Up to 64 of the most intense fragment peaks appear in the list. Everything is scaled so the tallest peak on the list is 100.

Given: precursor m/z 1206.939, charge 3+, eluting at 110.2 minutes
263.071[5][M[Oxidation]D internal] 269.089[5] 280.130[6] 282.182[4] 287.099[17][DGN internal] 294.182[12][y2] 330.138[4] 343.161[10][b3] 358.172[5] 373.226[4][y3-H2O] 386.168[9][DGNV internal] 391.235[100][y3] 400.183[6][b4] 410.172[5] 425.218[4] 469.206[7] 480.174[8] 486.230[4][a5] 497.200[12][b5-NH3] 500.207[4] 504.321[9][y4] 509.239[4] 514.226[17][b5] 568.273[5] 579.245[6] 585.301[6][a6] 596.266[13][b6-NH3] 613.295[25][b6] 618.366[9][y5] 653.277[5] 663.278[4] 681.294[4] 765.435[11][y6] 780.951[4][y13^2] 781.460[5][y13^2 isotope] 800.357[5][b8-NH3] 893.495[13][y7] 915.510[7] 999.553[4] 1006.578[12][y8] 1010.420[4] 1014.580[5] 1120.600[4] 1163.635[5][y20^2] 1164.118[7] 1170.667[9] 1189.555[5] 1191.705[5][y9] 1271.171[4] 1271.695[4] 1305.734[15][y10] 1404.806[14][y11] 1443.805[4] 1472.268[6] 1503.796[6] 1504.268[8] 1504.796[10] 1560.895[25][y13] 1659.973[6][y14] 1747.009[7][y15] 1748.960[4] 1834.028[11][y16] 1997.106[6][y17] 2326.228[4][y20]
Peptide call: NIDGNVGFM[Oxidation]DTLSNQYSSVGVVNK[Carbamidomethyl]LQFNIPFK - 0.90
PTMs: oxidation on M9 and carbamidomethylation on K24 | Chemical formula: C161H248N42O51S | Calculated mass: 3617.7824 Da | Bonds covered: 20 of 31 | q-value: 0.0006 | Precursor neutral mass: 3617.795 Da | Stretches of unproven order: N1-D3, G7-L12, S13-Q15, G20-V21, F31-K32

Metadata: The sample derives from Bombyx mori. For digestion, trypsin was used. Instrument used: Orbitrap Exploris 480. Fragmentation used: HCD.